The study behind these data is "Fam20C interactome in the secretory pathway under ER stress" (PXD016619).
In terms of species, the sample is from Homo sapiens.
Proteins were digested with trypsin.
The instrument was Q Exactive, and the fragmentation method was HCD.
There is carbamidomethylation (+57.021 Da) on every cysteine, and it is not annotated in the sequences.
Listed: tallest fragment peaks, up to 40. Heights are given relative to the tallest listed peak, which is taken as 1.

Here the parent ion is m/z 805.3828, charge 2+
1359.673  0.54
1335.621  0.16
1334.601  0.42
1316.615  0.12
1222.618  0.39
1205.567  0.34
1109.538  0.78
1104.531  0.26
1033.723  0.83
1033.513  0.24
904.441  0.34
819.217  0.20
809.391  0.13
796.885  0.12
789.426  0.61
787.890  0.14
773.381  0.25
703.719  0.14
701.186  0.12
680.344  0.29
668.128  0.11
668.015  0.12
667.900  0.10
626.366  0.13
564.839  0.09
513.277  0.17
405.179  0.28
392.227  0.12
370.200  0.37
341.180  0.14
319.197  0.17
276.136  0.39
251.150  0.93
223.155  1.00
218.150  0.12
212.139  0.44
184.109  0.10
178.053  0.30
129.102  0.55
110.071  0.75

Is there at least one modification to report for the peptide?
Yes. On the peptide: oxidation on M1 and deamidation on N7.

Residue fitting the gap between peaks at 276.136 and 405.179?
Peak-to-peak difference 129.043; matches glutamate (E), residue mass 129.043.

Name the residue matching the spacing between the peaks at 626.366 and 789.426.
gap=163.060; residue=tyrosine (Y); residue mass=163.063

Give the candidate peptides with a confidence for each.
#1 M[Oxidation]KETAEN[Deamidated]YLGHTAK - confident

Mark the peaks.
- 218.150: y2
- 319.197: y3
- 513.277: y5
- 626.366: y6
- 789.426: y7
- 904.441: y8
- 1033.513: y9
- 1104.531: y10
- 1205.567: y11
- 1334.601: y12
- 276.136: b2
- 405.179: b3
- 129.102: y1-H2O
- 1316.615: y12-H2O
- 212.139: b2-CH4SO
- 341.180: b3-CH4SO
- 773.381: precursor-CH4SO++
- 110.071: H immonium

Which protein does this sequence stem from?
Stress-70 protein, mitochondrial (HSPA9, P38646), residues 174 to 187.

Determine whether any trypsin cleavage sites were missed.
1 missed, following K2.

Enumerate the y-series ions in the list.
y2, y3, y5, y6, y7, y8, y9, y10, y11 and y12.